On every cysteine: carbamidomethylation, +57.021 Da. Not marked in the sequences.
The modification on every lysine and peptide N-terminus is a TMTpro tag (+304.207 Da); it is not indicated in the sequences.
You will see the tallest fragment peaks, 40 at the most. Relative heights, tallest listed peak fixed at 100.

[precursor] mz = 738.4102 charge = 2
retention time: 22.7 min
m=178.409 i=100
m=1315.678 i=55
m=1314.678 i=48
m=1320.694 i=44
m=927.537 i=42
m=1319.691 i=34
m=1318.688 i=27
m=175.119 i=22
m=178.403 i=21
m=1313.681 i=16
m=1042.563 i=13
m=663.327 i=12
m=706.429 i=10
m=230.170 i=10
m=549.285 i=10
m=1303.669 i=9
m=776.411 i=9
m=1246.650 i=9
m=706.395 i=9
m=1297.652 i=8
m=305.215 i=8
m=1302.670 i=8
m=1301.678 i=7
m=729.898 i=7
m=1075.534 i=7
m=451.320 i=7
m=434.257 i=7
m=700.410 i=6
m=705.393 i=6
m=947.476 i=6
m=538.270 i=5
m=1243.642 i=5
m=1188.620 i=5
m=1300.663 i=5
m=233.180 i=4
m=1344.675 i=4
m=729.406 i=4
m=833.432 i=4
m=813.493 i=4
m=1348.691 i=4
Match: EDNIGNQLLR
Certainty: 99%
Elemental formula: C56[13C]7H107N17[15N]2O21
Intensity explained: 27%
Bond coverage: 9 of 9
Species: Homo sapiens
Observed mass: 1474.806 Da
Order not shown by the fragments: none
Fragment ions: 175.119 is y1 | 305.215 is intact tag | 434.257 is b1 | 549.285 is b2 | 663.327 is b3 | 700.410 is y6 | 729.406 is precursor-H2O^2 | 729.898 is precursor-NH3^2 | 776.411 is b4 | 813.493 is y7 | 833.432 is b5 | 927.537 is y8 | 947.476 is b6 | 1042.563 is y9 | 1075.534 is b7 | 1188.620 is b8

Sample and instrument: Source species: Homo sapiens. The sample was digested using trypsin. Setup: Orbitrap Fusion Lumos, HCD.